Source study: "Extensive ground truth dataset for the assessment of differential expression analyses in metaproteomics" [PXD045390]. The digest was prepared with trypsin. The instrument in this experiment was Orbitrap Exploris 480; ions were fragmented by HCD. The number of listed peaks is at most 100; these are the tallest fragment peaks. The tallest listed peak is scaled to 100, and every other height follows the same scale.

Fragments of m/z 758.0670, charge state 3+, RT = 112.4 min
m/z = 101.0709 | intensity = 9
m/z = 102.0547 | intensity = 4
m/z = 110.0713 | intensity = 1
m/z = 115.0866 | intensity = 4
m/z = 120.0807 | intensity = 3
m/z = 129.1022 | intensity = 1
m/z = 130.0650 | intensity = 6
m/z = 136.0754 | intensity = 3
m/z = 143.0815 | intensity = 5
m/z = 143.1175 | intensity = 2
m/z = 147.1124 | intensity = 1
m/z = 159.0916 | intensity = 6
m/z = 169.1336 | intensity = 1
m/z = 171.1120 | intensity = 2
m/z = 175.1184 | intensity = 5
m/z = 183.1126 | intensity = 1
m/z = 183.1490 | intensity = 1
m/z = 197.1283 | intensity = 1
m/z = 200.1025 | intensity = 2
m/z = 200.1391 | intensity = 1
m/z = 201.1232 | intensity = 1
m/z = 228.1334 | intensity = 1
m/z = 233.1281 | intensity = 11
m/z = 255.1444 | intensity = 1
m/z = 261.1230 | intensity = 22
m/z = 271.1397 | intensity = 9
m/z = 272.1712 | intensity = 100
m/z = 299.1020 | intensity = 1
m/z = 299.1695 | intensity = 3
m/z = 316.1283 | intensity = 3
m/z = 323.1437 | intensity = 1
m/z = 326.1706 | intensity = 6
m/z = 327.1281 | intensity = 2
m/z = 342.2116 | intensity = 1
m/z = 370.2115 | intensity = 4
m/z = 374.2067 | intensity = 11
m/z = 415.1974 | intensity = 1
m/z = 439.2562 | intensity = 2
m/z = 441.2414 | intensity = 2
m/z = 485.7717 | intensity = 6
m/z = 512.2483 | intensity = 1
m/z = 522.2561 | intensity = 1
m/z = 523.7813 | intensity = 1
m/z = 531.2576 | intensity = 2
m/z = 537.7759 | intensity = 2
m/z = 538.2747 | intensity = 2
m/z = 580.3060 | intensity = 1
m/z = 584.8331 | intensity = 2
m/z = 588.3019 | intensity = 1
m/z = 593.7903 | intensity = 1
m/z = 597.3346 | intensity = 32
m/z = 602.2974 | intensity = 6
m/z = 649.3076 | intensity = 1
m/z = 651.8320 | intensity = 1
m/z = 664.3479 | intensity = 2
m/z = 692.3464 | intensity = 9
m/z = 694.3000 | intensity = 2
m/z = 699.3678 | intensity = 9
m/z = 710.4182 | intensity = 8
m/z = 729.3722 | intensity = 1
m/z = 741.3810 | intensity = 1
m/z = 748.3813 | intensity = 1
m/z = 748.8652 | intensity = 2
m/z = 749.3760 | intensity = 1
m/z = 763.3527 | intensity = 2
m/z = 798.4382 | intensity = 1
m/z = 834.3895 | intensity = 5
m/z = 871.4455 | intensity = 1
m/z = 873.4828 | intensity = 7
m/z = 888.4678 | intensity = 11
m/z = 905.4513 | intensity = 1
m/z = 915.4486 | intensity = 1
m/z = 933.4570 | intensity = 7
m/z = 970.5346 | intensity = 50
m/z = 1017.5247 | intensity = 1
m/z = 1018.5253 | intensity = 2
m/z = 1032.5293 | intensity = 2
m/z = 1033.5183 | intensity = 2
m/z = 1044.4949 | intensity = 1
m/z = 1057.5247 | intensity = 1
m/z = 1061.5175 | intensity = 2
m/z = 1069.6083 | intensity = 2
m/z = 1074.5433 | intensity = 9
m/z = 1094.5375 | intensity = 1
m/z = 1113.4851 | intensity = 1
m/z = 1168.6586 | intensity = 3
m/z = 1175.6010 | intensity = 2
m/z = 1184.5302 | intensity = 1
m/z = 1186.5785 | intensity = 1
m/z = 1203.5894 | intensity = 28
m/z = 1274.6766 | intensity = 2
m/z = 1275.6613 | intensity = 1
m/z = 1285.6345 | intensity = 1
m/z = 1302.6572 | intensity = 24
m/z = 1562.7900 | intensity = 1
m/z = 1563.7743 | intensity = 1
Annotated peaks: 175.1184 (y1+ +R), 272.1712 (y2+ +P), 597.3346 (y5+ +PID), 299.1695 (y5++), 710.4182 (y6+ +L), 873.4828 (y7+ +Y), 970.5346 (y8+ +P), 485.7717 (y8++), 1069.6083 (y9+ +V), 143.0815 (b2+ +AA), 271.1397 (b3+ +Q), 370.2115 (b4+ +V), 441.2414 (b5+ +A), 692.3464 (b7+ +NH), 888.4678 (b9+ +PV), 1074.5433 (b10+ +W), 537.7759 (b10++), 1203.5894 (b11+ +E), 602.2974 (b11++), 1302.6572 (b12+ +V), 651.8320 (b12++), 255.1444 (y2-NH3+), 580.3060 (y5-NH3+), 871.4455 (b9-NH3+), 1057.5247 (b10-NH3+), 593.7903 (b11-NH3++), 1285.6345 (b12-NH3+), 115.0866 (a2+), 342.2116 (a4+), 664.3479 (a7+), 1175.6010 (a11+), 143.1175 (VA-CO internal), 169.1336 (PV-CO internal), 171.1120 (VA internal), 197.1283 (PV internal), 200.1025 (AQ internal), 200.1391 (QV-CO internal), 228.1334 (QV internal), 233.1281 (PY-CO internal), 261.1230 (PY internal), 316.1283 (WE internal), 323.1437 (ANH internal), 326.1706 (EVP internal), 374.2067 (PYL internal), 415.1974 (VWE internal), 439.2562 (LPID internal), 512.2483 (PVWE internal), 699.3678 (PYLPID internal), 101.0709 (Imm-Q), 102.0547 (Imm-E), 110.0713 (Imm-H), 136.0754 (Imm-Y), 159.0916 (Imm-W), 538.2747 (b10++ isotope)
What it could be:
1. AAQVANHPVWEVPYLPIDPR - 99%
Chemical formula: C106H158N28O28; Order not shown by the fragments: N6-H7, P8-V9, P16-D18